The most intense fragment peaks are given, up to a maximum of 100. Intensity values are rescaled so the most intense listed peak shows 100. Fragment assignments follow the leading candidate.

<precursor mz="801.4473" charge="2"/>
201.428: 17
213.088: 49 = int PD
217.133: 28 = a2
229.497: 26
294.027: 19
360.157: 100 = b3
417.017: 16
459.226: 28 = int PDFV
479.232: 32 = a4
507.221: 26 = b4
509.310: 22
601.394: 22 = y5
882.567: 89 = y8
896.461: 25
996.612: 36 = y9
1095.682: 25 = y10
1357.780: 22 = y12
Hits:
#1 FPDFVNPLAIDLIK [90%]
Modifications: none
Calculated mass: 1600.8865 Da
Matched intensity: 78%
Cleavages seen: 6 of 13
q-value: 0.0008

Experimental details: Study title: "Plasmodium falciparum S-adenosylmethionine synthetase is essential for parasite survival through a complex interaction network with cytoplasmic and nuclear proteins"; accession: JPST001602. Recorded for this sample: organism: Plasmodium falciparum; strain: NF54; extract: streptavidin pull-down of biotinylated proteins; method: nanoLC-MS/MS Orbitrap Exploris 480 DDA positive mode. Enzyme used for proteolysis: trypsin. Frag. method: HCD.